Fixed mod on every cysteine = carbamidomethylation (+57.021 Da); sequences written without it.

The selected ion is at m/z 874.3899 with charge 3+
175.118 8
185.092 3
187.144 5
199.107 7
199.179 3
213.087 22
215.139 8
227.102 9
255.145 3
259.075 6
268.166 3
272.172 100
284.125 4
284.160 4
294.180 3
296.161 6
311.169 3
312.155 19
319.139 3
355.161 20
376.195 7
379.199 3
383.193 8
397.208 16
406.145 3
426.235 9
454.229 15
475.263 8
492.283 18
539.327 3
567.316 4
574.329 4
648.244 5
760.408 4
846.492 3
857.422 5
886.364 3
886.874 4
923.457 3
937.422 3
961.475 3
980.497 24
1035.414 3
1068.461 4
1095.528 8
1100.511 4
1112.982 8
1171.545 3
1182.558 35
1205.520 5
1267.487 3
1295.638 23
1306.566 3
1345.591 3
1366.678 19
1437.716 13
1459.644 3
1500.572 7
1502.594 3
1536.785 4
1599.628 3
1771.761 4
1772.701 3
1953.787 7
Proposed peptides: {"(pyro)-QALTPEQVSFCATHMQQYMDPR": "90%"}
Formula: C112H169N31O36S3
Calculated mass: 2620.1509 Da
Intensity explained: 36%
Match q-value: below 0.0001
Protein: Spectrin alpha chain, erythrocytic 1 (SPTA1, P02549)
Measured neutral mass: 2620.148 Da
Residues whose order the peaks leave open: Q1-L3, P5-V8, S9-A12, Q16-D20
Identified fragments:
272.172: y2+
355.161: int PEQ
397.208: b4+
454.229: int PEQV
175.118: y1+
1112.982: y18++
296.161: b3+
1205.520: y9+
1068.461: y8+
255.145: y2-NH3+
268.166: a3+
379.199: b4-H2O+
1306.566: y10+
886.364: y14++
937.422: y7+

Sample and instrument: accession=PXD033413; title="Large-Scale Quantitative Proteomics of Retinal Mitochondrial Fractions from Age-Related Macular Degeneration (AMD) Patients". Sample origin: Homo sapiens. Sample details: material: retinal pigment epithelium, organelle-enriched fraction; clinical group: early AMD (Minnesota Grading System stage 2). Enzyme: trypsin. Run on Orbitrap Fusion Lumos.